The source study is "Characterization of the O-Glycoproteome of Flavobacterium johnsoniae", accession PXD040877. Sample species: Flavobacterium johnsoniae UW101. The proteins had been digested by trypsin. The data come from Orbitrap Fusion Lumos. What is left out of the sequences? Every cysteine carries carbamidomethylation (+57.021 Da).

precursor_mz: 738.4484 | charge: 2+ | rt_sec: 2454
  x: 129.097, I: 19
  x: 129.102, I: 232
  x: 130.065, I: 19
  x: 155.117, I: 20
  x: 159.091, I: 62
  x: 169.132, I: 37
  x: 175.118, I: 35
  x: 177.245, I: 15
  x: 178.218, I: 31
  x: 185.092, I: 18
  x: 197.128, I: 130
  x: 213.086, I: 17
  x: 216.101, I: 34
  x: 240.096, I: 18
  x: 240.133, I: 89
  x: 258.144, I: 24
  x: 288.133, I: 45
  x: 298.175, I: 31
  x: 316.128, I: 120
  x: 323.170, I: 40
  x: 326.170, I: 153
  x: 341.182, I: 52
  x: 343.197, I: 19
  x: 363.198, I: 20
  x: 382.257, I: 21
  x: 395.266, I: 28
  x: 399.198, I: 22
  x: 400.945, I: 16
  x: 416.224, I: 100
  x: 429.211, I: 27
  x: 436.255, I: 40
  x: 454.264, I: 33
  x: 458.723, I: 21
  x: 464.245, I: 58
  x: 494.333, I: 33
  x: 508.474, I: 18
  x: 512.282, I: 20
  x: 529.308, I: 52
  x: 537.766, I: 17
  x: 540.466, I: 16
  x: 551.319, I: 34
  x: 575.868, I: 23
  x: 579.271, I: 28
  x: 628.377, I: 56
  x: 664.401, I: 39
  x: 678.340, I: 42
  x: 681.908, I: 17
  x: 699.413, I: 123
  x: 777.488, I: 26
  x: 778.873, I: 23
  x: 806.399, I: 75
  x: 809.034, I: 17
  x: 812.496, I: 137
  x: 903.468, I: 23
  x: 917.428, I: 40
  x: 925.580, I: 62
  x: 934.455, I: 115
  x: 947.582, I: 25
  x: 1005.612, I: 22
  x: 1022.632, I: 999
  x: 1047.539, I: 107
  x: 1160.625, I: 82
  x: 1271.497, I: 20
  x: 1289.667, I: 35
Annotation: 175.12 y1, 416.22 y4, 529.31 y5, 628.38 y6, 699.41 y7, 812.50 y8, 925.58 y9, 1022.63 y10, 575.87 y11++, 197.13 b2, 326.17 b3, 454.26 b4, 551.32 b5, 664.40 b6, 777.49 b7, 947.58 b9, 399.20 y4-NH3, 512.28 y5-NH3, 1005.61 y10-NH3, 436.26 b4-H2O, 169.13 a2, 298.18 a3, 240.13 int EK-H2O, 258.14 int EK, 395.27 int PIIA, 494.33 int PIIAV
Proposed sequence: [Delta:H(2)C(2)]-LGEKPIIAVLPGSR
Probability: 75%